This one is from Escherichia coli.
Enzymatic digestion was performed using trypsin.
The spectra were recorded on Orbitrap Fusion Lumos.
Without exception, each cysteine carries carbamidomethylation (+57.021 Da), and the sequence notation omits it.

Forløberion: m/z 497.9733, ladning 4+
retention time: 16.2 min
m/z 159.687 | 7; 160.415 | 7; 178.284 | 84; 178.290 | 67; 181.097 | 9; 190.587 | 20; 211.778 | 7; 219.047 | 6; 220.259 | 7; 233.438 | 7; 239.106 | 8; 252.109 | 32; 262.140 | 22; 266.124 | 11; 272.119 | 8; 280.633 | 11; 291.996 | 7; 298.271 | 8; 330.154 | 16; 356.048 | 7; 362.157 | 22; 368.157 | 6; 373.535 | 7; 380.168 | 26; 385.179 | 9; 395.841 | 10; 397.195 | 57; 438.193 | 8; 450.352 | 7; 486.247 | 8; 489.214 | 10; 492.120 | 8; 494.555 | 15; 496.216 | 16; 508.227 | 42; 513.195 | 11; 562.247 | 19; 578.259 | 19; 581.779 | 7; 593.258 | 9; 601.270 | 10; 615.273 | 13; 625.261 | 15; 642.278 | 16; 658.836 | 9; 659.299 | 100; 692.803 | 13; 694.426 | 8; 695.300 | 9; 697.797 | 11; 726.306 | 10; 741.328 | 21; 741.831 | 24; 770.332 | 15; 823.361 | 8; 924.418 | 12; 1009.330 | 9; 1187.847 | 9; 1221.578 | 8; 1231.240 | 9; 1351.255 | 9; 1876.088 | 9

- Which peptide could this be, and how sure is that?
  HNQQPTETEHQPGNEDK
Confidence: 99%

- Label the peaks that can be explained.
  190.59 b3²⁺, 252.11 b2, 262.14 y2, 266.12 HQ internal, 330.15 y6²⁺, 362.16 b3-H2O, 368.16 TEH internal, 380.17 b3, 385.18 y7-H2O²⁺, 494.56 y13³⁺, 496.22 TEHQ internal, 508.23 b4, 513.20 PGNED internal, 562.25 y5, 642.28 y11²⁺, 659.30 y6, 692.80 y12²⁺, 695.30 PTETEH internal, 741.33 y13²⁺, 741.83 y13²⁺ 13C, 770.33 y7-NH3, 924.42 y8

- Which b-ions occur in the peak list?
  b2, b3 and b4.

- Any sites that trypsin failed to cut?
  Missed cleavages: none.